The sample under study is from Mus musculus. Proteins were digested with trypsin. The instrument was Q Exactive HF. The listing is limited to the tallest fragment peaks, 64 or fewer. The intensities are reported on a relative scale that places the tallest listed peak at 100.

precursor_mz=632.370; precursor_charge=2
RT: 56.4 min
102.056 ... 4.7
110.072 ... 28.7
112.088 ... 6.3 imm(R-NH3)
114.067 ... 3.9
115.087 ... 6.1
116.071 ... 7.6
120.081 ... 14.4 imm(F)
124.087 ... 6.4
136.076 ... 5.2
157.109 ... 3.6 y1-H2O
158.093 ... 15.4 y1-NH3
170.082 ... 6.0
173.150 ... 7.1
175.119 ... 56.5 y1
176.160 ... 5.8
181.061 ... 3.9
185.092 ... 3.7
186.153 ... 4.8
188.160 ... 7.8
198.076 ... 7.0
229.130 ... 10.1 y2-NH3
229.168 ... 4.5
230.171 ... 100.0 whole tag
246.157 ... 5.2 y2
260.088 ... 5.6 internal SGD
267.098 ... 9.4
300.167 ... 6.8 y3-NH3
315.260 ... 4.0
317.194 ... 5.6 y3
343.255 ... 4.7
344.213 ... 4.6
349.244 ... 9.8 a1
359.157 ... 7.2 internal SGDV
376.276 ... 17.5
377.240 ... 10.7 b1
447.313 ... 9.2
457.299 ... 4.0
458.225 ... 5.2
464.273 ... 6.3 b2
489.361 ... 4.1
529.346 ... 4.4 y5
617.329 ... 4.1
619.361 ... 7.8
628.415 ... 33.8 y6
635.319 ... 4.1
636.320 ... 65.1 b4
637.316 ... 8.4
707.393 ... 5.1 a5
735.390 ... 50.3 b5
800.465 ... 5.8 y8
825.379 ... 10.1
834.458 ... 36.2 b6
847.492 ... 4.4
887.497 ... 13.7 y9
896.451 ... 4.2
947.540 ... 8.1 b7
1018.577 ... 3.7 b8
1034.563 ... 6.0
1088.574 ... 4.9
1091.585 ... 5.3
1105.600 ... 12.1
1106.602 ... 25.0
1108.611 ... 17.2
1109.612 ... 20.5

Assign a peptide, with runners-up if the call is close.
1. [+229.1629]-FSGDVVLAAR, 0.99